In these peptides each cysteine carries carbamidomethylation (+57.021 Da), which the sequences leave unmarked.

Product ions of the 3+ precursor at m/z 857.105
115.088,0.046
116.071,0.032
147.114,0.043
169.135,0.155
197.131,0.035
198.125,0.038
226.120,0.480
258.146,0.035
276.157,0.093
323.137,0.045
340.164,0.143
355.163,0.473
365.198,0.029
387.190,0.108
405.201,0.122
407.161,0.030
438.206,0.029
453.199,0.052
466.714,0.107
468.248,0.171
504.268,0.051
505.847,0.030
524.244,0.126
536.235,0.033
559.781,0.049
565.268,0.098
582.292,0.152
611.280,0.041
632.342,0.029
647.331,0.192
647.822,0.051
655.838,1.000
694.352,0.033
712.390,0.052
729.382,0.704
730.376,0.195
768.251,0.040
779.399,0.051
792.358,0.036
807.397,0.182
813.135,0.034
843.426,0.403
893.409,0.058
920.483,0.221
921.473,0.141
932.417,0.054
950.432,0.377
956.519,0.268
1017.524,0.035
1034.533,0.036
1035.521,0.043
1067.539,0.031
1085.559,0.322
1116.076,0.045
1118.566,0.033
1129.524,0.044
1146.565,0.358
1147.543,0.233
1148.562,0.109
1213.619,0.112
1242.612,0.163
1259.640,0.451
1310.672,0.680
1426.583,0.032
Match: NPQPPEETGPVLPQEINPQVEEK
ID confidence: high, 99%
PTMs: none; Chemical formula: C112H177N29O40; Explained intensity: 78%; Cleavages seen: 15 of 22; From protein: Sterile alpha motif domain-containing protein 15 (SAMD15, Q9P1V8); Precursor neutral mass: 2568.293 Da; Stretches of unproven order: N1-Q3, P4-E7, P10-V11, P18-Q19
Annotation: 147.114 y1; 276.157 y2; 405.201 y3; 504.268 y4; 729.382 y6; 365.198 y6(2+); 843.426 y7; 956.519 y8; 1085.559 y9; 1213.619 y10; 1310.672 y11; 655.838 y11(2+); 712.390 y12(2+); 340.164 b3; 792.358 b7; 893.409 b8; 950.432 b9; 1146.565 b11; 1259.640 b12; 258.146 y2-18; 387.190 y3-18; 1067.539 y9-18; 647.331 y11-17(2+); 323.137 b3-17; 932.417 b9-18; 1129.524 b11-17; 1242.612 b12-17; 169.135 int(PV-28); 197.131 int(PV); 198.125 int(PQ-28); 226.120 int(PQ); 355.163 int(PQE); 453.199 int(PPEE); 468.248 int(LPQE); 582.292 int(PQEIN)

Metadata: Sample origin: Homo sapiens. Proteins were subjected to digestion with trypsin. Fragmentation was done with HCD.